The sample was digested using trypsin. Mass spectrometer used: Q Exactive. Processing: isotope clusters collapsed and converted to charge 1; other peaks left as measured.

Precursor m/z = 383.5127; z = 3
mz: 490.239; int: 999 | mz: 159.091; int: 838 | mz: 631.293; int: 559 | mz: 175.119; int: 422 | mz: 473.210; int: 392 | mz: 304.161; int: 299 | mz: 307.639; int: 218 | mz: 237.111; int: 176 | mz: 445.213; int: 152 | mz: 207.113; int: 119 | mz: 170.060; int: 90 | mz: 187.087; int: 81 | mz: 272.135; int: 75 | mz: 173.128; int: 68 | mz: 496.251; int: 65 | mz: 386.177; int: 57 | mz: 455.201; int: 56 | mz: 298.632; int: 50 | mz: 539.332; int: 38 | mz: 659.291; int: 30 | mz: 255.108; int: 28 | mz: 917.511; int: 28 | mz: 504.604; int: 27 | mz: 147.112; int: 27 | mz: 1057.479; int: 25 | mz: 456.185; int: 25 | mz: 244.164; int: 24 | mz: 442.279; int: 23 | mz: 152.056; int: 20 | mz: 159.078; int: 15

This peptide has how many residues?
Residue count: 8.

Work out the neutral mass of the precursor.
The m/z less the proton mass (1.00728), all multiplied by 3, is 1147.516 Da.

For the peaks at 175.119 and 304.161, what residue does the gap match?
Observed 129.042, residue mass 129.043, matched to glutamate (E).

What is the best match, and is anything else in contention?
  DRNSWWER (confident, 99%)

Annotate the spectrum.
175.119	y(1)
304.161	y(2)
490.239	y(3)
272.135	b(2)
386.177	b(3)
473.210	b(4)
237.111	b(4)^2
659.291	b(5)
255.108	b(2)-NH3
455.201	b(4)-H2O
456.185	b(4)-NH3
445.213	a(4)
631.293	a(5)
159.091	W immonium

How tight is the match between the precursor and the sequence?
Theoretical m/z 383.5126; mass error +0.3 ppm.